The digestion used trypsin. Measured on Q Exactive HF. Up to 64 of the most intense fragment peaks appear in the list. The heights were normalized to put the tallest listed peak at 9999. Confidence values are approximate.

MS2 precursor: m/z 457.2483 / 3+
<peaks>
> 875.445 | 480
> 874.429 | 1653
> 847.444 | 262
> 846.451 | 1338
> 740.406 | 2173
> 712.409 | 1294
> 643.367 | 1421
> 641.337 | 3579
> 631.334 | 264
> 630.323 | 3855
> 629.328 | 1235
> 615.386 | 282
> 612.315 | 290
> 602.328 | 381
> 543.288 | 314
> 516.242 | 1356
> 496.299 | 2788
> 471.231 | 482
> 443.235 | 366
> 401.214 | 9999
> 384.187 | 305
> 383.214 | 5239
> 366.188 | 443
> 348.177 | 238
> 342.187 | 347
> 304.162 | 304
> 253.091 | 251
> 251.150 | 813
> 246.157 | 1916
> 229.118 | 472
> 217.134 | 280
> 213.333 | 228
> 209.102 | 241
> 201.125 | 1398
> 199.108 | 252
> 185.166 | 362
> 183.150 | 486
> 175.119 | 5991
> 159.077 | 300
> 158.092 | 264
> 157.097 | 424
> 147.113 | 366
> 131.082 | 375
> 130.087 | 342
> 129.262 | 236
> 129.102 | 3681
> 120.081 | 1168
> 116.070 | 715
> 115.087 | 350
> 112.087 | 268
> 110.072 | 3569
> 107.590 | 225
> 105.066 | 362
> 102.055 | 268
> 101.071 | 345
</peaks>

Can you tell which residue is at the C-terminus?
Arginine, written R.

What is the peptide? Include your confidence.
- ASLRDSPFLHAR, 99%

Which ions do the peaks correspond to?
m/z 175.119: y1
m/z 383.214: y3
m/z 630.323: b6
m/z 641.337: y11-NH3 2+
m/z 110.072: immonium H
m/z 496.299: y4
m/z 246.157: y2
m/z 874.429: b8
m/z 643.367: y5
m/z 201.125: int SL
m/z 846.451: a8
m/z 120.081: immonium F
m/z 251.150: int LH
m/z 366.188: y3-NH3
m/z 602.328: a6
m/z 131.082: a2
m/z 543.288: b5
m/z 159.077: b2
m/z 612.315: b6-H2O
m/z 112.087: immonium R-NH3
m/z 158.092: y1-NH3
m/z 209.102: int HA
Probably mixed in: ANREIGVLDPER [z=3] - y2 304.162, b3 342.187, y3 401.214, b4 471.231, y4 516.242, y5 629.328, b7 740.406